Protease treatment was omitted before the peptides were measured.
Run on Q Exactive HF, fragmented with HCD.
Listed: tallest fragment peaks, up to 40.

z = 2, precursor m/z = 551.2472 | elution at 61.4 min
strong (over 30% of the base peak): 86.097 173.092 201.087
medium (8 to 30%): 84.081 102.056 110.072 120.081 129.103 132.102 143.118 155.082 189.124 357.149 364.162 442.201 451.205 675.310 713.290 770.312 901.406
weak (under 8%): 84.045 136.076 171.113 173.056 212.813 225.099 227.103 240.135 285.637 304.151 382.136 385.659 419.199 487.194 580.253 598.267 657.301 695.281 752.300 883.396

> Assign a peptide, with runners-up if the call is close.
{"AEPEHSFDGL": "confident"}

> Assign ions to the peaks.
84.045 (imm. E-H2O), 86.097 (imm. L/I), 102.056 (imm. E), 110.072 (imm. H), 120.081 (imm. F), 132.102 (y1), 171.113 (y2-H2O), 173.056 (int. DG), 173.092 (a2), 189.124 (y2), 201.087 (b2), 225.099 (int. HS), 227.103 (int. EP), 304.151 (y3), 364.162 (int. PEH), 442.201 (y8-H2O²⁺), 451.205 (y8²⁺), 487.194 (int. HSFD), 598.267 (int. PEHSF), 657.301 (y6-H2O), 675.310 (y6), 713.290 (int. PEHSFD), 883.396 (y8-H2O), 901.406 (y8)

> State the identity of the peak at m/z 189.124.
At m/z 189.124 the ion is y2, which denotes the last 2 residues (GL), charge 1+.